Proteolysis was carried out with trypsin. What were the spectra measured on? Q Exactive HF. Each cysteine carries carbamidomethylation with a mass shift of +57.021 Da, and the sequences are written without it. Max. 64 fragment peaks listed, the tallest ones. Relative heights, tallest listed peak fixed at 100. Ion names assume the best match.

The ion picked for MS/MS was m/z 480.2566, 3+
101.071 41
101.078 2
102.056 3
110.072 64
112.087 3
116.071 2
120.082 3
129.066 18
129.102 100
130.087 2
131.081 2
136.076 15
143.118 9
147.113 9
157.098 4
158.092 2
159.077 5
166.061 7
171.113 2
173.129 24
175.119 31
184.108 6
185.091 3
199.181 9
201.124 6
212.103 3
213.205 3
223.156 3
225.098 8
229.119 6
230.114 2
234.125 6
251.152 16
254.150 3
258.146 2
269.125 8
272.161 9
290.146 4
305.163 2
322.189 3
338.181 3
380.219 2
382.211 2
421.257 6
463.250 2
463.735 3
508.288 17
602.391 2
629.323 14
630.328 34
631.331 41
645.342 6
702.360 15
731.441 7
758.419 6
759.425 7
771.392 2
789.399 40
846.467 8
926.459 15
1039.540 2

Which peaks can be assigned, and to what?
y1 +R at 175.12, y2 +F at 322.19, y3 +V at 421.26, y4 +S at 508.29, y5 +H at 645.34, y6 +G at 702.36, y7 +S at 789.40, y8 +H at 926.46, y8(2+) at 463.74, y9 +L at 1039.54, b2 +GA at 129.07, b3 +T at 230.11, y1-NH3 at 158.09, y2-NH3 at 305.16, y7-H2O at 771.39, b3-H2O at 212.10, b4-H2O at 269.13, b5-H2O at 382.21, a2 at 101.07, internal TG-CO at 131.08, internal GI-CO at 143.12, internal TG at 159.08, internal GI at 171.11, internal LH-CO at 223.16, internal HS at 225.10, internal LH at 251.15, internal TGI-H2O at 254.15, internal TGI at 272.16, internal LHS at 338.18, H immonium at 110.07, R-NH3 immonium at 112.09, F immonium at 120.08

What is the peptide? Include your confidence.
- GATGILHSGHSVFR, 99%

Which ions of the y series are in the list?
y1, y2, y3, y4, y5, y6, y7, y8 and y9.

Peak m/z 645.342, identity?
m/z 645.342: y5, the last 5 residues (HSVFR), charge 1+.